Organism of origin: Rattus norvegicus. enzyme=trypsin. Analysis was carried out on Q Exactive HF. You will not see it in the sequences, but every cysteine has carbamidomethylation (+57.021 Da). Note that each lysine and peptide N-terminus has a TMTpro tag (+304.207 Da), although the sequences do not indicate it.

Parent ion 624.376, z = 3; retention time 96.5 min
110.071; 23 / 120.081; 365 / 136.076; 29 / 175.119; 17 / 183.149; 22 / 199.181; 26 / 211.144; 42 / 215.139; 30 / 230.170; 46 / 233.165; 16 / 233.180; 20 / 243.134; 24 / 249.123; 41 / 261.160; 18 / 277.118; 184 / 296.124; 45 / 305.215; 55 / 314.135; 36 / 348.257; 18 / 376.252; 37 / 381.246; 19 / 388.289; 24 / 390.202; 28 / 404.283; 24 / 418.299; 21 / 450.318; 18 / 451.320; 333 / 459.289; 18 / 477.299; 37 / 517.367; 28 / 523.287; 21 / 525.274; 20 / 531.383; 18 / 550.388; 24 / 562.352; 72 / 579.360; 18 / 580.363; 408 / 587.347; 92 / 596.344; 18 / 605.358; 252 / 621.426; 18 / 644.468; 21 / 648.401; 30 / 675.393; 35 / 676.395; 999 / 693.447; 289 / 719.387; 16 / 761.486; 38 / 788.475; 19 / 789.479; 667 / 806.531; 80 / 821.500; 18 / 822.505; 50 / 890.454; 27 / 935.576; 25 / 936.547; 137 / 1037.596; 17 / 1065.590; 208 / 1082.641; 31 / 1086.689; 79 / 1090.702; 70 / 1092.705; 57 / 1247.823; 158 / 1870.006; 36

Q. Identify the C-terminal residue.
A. Lysine, symbol K.

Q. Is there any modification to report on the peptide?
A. No, there is none to report.

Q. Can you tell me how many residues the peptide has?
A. 11 residues.

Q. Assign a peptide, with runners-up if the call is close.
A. ATQAIFEILEK
How sure: 99%

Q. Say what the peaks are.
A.
676.395 → b(4)
789.479 → b(5)
580.363 → y(2)
120.081 → imm F
451.320 → y(1)
693.447 → y(3)
605.358 → b(3)
1065.590 → b(7)
277.118 → int. FE
936.547 → b(6)
587.347 → b(3)-18
806.531 → y(4)
562.352 → y(2)-18
305.215 → tag ion
249.123 → int. FE-28
761.486 → a(5)
376.252 → b(1)
477.299 → b(2)
1082.641 → y(6)
215.139 → int. EI-28
648.401 → a(4)
390.202 → int. IFE
935.576 → y(5)
243.134 → int. EI
459.289 → b(2)-18
261.160 → int. IF
348.257 → a(1)
1037.596 → a(7)
233.165 → int. IF-28

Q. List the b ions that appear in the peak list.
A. b1, b2, b3, b4, b5, b6 and b7.

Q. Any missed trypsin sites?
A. Missed cleavages: none.

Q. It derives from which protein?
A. Bifunctional phosphoribosylaminoimidazole carboxylase/phosphoribosylaminoimidazole succinocarboxamide synthetase (Paics, P51583), residues 168 to 178 (not unique: other genes encoding it, 1).